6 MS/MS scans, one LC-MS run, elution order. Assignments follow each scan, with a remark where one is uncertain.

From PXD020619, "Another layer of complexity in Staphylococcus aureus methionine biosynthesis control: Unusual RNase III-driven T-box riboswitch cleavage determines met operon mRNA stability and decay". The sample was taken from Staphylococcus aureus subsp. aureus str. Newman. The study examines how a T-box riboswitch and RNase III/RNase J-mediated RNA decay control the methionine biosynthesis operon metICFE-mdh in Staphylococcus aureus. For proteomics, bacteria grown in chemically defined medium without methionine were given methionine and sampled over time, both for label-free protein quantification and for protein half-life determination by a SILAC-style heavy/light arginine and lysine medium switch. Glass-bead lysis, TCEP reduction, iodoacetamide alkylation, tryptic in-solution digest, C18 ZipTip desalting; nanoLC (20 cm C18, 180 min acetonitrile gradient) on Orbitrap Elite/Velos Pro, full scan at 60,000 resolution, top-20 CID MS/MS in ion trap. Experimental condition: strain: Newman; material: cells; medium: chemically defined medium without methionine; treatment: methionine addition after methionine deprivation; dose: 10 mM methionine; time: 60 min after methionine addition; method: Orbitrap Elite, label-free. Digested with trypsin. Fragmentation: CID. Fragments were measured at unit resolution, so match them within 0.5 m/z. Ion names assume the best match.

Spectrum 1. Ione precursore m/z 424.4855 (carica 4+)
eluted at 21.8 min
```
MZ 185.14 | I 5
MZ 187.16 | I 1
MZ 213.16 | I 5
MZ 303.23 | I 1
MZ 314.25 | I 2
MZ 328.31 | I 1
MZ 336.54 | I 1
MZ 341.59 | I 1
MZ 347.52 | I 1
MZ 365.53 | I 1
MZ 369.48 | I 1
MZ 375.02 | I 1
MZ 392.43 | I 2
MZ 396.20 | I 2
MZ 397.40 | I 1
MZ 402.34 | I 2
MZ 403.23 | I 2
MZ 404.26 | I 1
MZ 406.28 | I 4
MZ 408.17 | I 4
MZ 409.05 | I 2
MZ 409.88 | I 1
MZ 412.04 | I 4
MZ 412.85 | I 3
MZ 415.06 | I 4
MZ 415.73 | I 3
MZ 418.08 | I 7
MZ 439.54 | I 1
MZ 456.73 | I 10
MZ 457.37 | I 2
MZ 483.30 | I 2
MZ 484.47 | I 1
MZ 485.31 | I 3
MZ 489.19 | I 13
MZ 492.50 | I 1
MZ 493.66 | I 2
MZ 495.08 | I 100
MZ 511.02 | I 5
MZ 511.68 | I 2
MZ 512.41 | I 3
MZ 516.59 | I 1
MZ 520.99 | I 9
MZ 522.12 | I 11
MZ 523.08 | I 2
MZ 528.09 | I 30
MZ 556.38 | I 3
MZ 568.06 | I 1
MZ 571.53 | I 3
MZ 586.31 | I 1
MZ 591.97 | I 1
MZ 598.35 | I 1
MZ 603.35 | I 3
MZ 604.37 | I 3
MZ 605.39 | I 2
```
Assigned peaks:
| m/z | ion |
|---|---|
| 392.43 | b7^2 |
| 456.73 | y8^2 |
| 520.99 | y9^2 |
Proposed peptides:
#1 [Carbamidomethyl]-LVDKAAQSNLIHSNK	30%
#2 LVDK[Carbamidomethyl]AAQSNLIHSNK	30%
#3 LVD[Carbamidomethyl]KAAQSNLIHSNK	15%
The peaks do not settle the modification site.

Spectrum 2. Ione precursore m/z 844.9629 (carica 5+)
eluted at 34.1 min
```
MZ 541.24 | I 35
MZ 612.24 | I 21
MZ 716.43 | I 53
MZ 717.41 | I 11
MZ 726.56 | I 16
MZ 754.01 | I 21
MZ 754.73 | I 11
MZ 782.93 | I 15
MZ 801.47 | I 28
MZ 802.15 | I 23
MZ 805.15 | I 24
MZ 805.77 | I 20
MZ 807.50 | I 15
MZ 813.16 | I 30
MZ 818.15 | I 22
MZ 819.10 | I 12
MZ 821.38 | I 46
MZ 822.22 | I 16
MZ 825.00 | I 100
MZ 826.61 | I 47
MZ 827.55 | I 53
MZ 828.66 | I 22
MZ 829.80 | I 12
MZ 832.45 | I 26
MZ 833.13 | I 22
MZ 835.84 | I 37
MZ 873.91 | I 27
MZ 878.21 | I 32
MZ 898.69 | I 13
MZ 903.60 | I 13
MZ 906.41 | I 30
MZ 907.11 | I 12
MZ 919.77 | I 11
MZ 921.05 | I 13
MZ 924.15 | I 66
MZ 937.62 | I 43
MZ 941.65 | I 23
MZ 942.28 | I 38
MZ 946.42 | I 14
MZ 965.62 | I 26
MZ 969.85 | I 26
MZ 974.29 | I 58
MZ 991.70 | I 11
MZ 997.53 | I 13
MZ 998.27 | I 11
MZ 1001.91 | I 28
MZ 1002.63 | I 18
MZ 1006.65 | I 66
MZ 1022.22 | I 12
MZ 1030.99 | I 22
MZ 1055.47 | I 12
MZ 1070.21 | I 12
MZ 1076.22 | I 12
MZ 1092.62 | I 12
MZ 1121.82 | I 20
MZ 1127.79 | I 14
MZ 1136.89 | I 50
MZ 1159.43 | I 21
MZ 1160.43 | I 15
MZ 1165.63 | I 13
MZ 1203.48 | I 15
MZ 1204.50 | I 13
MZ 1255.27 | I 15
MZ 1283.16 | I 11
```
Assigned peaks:
| m/z | ion |
|---|---|
| 541.24 | y4 |
| 612.24 | y5 |
| 726.56 | y6 |
| 782.93 | b14^2 |
| 1136.89 | b28^3 |
Proposed peptides:
#1 TPEEAALEHDDNNKNHYNENTRYEYDEDSNATHQR selected as M+1	35%
#2 TPEEAALEHDDNNKNHYN[Deamidated]ENTRYEYDEDSNATHQR	15%
#3 TPEEAALEHDDNNKNHYNEN[Deamidated]TRYEYDEDSNATHQR	10%
#4 TPEEAALEHDDNNKNHYNENTRYEYDEDSN[Deamidated]ATHQR	5%
Either deamidation, or the instrument picked a heavier isotope.

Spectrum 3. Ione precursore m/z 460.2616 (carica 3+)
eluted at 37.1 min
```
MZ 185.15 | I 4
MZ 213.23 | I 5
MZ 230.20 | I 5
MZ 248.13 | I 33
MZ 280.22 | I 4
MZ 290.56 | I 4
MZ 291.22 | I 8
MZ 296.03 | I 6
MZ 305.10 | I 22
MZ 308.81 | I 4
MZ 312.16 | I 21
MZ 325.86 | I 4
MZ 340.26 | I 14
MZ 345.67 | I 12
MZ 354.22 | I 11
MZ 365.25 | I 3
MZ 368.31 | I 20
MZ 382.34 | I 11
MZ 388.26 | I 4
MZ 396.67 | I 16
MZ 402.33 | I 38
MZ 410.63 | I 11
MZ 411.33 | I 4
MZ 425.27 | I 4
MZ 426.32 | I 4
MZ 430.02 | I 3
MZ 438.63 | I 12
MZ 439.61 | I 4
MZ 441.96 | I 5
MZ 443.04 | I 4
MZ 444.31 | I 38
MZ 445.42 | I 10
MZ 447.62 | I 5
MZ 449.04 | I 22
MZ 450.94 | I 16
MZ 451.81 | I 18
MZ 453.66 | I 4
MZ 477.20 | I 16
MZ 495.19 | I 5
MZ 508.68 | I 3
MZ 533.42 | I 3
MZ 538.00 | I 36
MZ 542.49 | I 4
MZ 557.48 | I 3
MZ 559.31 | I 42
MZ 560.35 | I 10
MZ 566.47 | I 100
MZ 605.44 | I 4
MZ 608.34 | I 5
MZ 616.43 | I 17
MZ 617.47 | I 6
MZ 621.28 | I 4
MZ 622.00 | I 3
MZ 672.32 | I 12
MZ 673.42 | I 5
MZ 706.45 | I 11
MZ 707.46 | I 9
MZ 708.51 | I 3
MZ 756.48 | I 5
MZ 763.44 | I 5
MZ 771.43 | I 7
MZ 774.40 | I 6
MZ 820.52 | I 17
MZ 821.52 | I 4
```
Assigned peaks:
| m/z | ion |
|---|---|
| 248.13 | y2 |
| 354.22 | b6^2 |
| 410.63 | b7^2 |
| 477.20 | b4-18 |
| 495.19 | b4 |
| 559.31 | y5 |
| 560.35 | y5 iso1 |
| 566.47 | b10^2 |
| 608.34 | b5 |
| 672.32 | y6 |
| 673.42 | y6 iso1 |
| 771.43 | y7 |
| 820.52 | b7 |
| 821.52 | b7 iso1 |
Proposed peptides:
#1 [Carbamidomethyl]-HGDKIVLPVDTK	30%
#2 HGDK[Carbamidomethyl]IVLPVDTK	25%
#3 HGD[Carbamidomethyl]KIVLPVDTK	10%
#4 H[Carbamidomethyl]GDKIVLPVDTK	5%
The peaks do not settle the modification site.

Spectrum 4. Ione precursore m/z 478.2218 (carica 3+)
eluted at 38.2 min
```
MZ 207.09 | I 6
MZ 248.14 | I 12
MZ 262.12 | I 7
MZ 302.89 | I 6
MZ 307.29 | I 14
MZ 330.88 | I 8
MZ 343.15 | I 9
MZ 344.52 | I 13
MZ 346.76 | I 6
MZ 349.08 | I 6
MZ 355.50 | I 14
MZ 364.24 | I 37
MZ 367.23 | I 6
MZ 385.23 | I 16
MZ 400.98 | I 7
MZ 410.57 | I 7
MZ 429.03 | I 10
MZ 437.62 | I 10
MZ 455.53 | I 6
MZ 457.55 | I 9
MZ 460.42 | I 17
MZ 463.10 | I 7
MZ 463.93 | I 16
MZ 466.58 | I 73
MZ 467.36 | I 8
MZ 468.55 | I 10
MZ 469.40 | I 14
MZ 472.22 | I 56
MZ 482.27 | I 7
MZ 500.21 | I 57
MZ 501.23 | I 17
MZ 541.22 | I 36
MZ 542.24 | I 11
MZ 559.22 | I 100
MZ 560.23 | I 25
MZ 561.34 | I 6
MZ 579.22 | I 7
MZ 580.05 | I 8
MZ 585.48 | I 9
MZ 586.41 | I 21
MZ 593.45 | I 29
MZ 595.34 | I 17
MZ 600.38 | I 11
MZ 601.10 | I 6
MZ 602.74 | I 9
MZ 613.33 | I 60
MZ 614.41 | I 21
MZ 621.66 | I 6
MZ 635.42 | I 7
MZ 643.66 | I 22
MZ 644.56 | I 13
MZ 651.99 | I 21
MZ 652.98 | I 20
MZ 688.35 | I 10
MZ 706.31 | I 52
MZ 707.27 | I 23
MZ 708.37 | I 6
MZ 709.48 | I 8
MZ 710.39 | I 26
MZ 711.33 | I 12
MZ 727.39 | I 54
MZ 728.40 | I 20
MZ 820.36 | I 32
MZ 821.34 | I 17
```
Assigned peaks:
| m/z | ion |
|---|---|
| 248.14 | y2 |
| 262.12 | b2 |
| 307.29 | y5^2 |
| 343.15 | b3-18 |
| 364.24 | y6^2 |
| 367.23 | y3-18 |
| 385.23 | y3 |
| 482.27 | y4-18 |
| 500.21 | y4 |
| 501.23 | y4 iso1 |
| 541.22 | b5-18 |
| 559.22 | b5 |
| 560.23 | b5 iso1 |
| 586.41 | y10^2 |
| 593.45 | b10^2 |
| 595.34 | y5-18 |
| 613.33 | y5 |
| 614.41 | y5 iso1 |
| 643.66 | y11^2 or b11^2 |
| 706.31 | b6 |
| 707.27 | b6 iso1 |
| 710.39 | y6-17 |
| 711.33 | y6-17 iso1 |
| 727.39 | y6 |
| 728.40 | y6 iso1 |
| 820.36 | b7 |
| 821.34 | b7 iso1 |
Proposed peptides:
#1 M[Oxidation]NVES[Dehydrated]FNLDHTK	55%
#2 M[Oxidation]NVE[Dehydrated]SFNLDHTK	30%
The peaks do not settle the modification site.
Organism: Staphylococcus aureus

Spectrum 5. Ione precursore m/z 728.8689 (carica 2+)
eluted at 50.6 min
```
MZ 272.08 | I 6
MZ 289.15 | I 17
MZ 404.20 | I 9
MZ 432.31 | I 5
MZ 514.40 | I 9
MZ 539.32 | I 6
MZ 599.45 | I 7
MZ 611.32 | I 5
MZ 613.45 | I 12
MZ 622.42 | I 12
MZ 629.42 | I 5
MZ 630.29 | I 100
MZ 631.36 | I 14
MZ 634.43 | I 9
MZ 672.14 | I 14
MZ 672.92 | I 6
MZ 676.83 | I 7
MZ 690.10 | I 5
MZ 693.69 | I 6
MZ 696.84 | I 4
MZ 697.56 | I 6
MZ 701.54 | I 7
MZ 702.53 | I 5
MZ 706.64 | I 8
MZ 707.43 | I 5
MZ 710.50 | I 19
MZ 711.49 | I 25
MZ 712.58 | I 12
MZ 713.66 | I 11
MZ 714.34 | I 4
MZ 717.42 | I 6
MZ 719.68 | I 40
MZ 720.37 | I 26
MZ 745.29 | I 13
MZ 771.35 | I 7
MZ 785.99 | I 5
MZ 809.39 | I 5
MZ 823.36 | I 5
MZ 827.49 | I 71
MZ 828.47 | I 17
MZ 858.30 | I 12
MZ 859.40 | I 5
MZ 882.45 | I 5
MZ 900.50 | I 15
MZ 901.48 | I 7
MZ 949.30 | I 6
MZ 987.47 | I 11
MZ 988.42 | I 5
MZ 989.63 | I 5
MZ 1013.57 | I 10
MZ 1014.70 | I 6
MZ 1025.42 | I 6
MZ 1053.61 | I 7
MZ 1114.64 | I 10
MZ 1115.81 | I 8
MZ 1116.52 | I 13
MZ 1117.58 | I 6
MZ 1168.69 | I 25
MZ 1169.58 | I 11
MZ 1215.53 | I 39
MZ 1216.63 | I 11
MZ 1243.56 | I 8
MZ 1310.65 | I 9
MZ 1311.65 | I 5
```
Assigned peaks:
| m/z | ion |
|---|---|
| 272.08 | y2-17 |
| 289.15 | y2 |
| 404.20 | y3 |
| 599.45 | b5 |
| 630.29 | y5 |
| 631.36 | y5 iso1 |
| 719.68 | prec-18^2 |
| 745.29 | y6 |
| 809.39 | b7-18 |
| 827.49 | b7 |
| 828.47 | b7 iso1 |
| 858.30 | y7 |
| 859.40 | y7 iso1 |
| 987.47 | y8 |
| 988.42 | y8 iso1 |
| 1053.61 | b9 |
| 1116.52 | y9 |
| 1117.58 | y9 iso1 |
| 1168.69 | b10 |
| 1169.58 | b10 iso1 |
| 1215.53 | y10 |
| 1216.63 | y10 iso1 |
Proposed peptides:
#1 IKVEELDPEN[Deamidated]NR	98%
Share of listed intensity explained: 56%
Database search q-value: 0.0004
Organism: Staphylococcus aureus

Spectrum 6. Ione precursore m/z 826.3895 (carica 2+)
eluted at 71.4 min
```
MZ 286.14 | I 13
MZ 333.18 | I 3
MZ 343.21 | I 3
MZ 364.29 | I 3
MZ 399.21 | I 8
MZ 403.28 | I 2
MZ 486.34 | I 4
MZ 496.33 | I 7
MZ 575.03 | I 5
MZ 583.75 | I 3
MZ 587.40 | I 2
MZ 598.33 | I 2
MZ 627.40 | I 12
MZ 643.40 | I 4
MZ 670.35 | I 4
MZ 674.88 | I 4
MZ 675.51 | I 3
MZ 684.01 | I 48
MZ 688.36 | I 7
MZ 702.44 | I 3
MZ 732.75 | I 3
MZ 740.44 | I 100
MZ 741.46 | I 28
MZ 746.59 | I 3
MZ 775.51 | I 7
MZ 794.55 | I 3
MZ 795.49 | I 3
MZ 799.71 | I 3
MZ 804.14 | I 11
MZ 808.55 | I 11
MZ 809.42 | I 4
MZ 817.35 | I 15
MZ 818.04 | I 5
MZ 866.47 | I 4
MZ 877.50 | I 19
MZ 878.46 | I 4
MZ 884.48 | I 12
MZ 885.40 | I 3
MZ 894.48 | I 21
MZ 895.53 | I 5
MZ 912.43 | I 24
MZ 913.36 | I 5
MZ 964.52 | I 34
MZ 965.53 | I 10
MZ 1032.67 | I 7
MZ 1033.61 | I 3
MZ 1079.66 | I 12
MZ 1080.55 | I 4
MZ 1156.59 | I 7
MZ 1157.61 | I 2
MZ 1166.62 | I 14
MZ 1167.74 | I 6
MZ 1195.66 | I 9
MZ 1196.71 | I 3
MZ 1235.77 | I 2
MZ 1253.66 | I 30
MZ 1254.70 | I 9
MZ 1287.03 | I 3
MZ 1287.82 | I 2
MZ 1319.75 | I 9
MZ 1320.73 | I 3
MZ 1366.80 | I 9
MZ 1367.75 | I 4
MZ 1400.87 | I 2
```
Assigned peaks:
| m/z | ion |
|---|---|
| 286.14 | b2 |
| 333.18 | y3 |
| 399.21 | b3 |
| 486.34 | b4 |
| 496.33 | y4 |
| 627.40 | y11^2 |
| 643.40 | y5 |
| 670.35 | b6-18 |
| 684.01 | y12^2 |
| 688.36 | b6 |
| 740.44 | y6 |
| 741.46 | y6 iso1 |
| 775.51 | b7 |
| 817.35 | prec-18^2 |
| 877.50 | y7 |
| 878.46 | y7 iso1 |
| 884.48 | a8 |
| 894.48 | b8-18 |
| 895.53 | b8-18 iso1 |
| 912.43 | b8 |
| 913.36 | b8 iso1 |
| 964.52 | y8 |
| 965.53 | y8 iso1 |
| 1079.66 | y9 |
| 1080.55 | y9 iso1 |
| 1156.59 | b10 |
| 1157.61 | b10 iso1 |
| 1166.62 | y10 |
| 1167.74 | y10 iso1 |
| 1253.66 | y11 |
| 1254.70 | y11 iso1 |
| 1319.75 | b11 |
| 1320.73 | b11 iso1 |
| 1366.80 | y12 |
| 1367.75 | y12 iso1 |
Proposed peptides:
#1 [Carbamidomethyl]-LDISSDSHPFYTGR	70%